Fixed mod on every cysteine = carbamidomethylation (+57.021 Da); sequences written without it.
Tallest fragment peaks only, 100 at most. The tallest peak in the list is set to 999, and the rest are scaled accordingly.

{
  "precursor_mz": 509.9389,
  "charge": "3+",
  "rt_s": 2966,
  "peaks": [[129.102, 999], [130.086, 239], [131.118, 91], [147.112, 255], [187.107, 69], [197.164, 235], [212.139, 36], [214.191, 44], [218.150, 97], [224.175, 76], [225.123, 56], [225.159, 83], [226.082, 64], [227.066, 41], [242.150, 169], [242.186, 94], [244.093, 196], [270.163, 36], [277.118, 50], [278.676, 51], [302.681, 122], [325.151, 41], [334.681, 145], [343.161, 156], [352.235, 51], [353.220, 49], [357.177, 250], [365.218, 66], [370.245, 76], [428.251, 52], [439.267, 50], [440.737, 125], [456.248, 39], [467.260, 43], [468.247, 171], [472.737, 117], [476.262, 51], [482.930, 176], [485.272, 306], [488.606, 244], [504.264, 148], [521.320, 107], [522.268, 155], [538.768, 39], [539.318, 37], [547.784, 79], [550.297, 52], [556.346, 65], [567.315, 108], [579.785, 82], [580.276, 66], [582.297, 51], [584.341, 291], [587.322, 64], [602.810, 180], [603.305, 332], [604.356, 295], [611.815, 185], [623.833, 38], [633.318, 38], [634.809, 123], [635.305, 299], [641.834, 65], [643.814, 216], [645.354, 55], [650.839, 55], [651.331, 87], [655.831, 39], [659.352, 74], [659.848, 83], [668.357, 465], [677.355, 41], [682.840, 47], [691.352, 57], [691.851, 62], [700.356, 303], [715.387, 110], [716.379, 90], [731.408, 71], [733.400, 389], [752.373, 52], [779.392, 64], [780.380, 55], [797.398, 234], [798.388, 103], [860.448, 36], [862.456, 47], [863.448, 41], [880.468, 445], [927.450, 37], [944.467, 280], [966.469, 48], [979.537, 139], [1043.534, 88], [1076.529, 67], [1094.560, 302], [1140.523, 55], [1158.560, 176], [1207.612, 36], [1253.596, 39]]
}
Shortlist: {"KLQDVFEM(ox)RFAK": 0.99}
Modifications: oxidation on M8 | Elemental formula: C69H110N18O19S | Mass error: +2.2 ppm | Bond coverage: 11 of 11 | Neutral mass: 1526.795 Da | Order not shown by the fragments: none
Assignments:
* 147.112 = y1
* 218.150 = y2
* 365.218 = y3
* 521.320 = y4
* 668.357 = y5
* 334.681 = y5^2
* 797.398 = y6
* 944.467 = y7
* 472.737 = y7^2
* 1043.534 = y8
* 522.268 = y8^2
* 1158.560 = y9
* 579.785 = y9^2
* 643.814 = y10^2
* 700.356 = y11^2
* 242.186 = b2
* 370.245 = b3
* 485.272 = b4
* 584.341 = b5
* 731.408 = b6
* 860.448 = b7
* 582.297 = b9^2
* 655.831 = b10^2
* 691.352 = b11^2
* 129.102 = y1-H2O
* 130.086 = y1-NH3
* 604.356 = y5-CH4SO
* 651.331 = y5-NH3
* 302.681 = y5-CH4SO^2
* 733.400 = y6-CH4SO
* 779.392 = y6-H2O
* 880.468 = y7-CH4SO
* 440.737 = y7-CH4SO^2
* 979.537 = y8-CH4SO
* 1094.560 = y9-CH4SO
* 547.784 = y9-CH4SO^2
* 611.815 = y10-CH4SO^2
* 634.809 = y10-H2O^2
* 635.305 = y10-NH3^2
* 224.175 = b2-H2O
* 225.159 = b2-NH3
* 352.235 = b3-H2O
* 353.220 = b3-NH3
* 467.260 = b4-H2O
* 468.247 = b4-NH3
* 567.315 = b5-NH3
* 682.840 = b11-NH3^2
* 214.191 = a2
* 556.346 = a5
* 488.606 = prec-CH4SO^3
* 504.264 = prec-NH3^3
* 242.150 = internal LQ
* 244.093 = internal QD
* 277.118 = internal FE
* 343.161 = internal QDV
* 357.177 = internal LQD
* 456.248 = internal LQDV
* 691.851 = b11^2 13C

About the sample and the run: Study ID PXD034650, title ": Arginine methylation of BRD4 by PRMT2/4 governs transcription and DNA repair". Species of origin: Homo sapiens. The study asks how PRMT2/4-mediated arginine methylation regulates BRD4 in transcription and DNA repair. Myc-BRD4 expressed in HEK293T cells was immunoprecipitated, gel-separated and digested to map arginine methylation sites by LC-MS/MS. Recorded for this sample: strain: HEK293T; material: Myc-BRD4 immunoprecipitate gel band; genotype: overexpression of Myc-BRD4. Peptides were generated by digestion with trypsin. Tandem mass spectra were obtained on Orbitrap Fusion Lumos by means of HCD fragmentation.